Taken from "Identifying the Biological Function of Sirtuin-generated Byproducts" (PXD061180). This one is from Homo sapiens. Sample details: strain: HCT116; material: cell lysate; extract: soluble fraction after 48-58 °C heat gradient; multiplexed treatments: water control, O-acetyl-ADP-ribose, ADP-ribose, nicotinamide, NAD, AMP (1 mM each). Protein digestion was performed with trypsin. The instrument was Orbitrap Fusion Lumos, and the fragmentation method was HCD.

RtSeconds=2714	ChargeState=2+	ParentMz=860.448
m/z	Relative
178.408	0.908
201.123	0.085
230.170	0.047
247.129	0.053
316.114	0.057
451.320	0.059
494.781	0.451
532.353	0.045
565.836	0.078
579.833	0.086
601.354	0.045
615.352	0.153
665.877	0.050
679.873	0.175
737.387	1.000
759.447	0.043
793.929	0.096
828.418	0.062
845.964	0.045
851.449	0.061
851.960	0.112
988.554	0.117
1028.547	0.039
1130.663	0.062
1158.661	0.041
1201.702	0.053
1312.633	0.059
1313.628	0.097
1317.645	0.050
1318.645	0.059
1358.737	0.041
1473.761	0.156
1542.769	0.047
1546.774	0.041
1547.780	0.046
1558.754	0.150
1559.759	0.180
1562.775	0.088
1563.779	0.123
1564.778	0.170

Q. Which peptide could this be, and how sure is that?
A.
1. [+304.2071]-ARPFPDGLAEDID (near certain, 99%)

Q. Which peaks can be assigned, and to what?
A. 247.13 is y2+, 316.11 is internal AED, 494.78 is b6++, 532.35 is b2+, 579.83 is b8++, 615.35 is b9++, 679.87 is b10++, 737.39 is b11++, 759.45 is b4-NH3+, 793.93 is b12++, 851.45 is prec-H2O++, 988.55 is b6+, 1028.55 is b7-NH3+, 1130.66 is a8+, 1158.66 is b8+, 1358.74 is b10+, 1473.76 is b11+

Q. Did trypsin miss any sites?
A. No.

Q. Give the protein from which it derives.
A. Elongation factor 2 (EEF2, P13639), residues 606 to 618.

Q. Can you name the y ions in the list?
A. y2.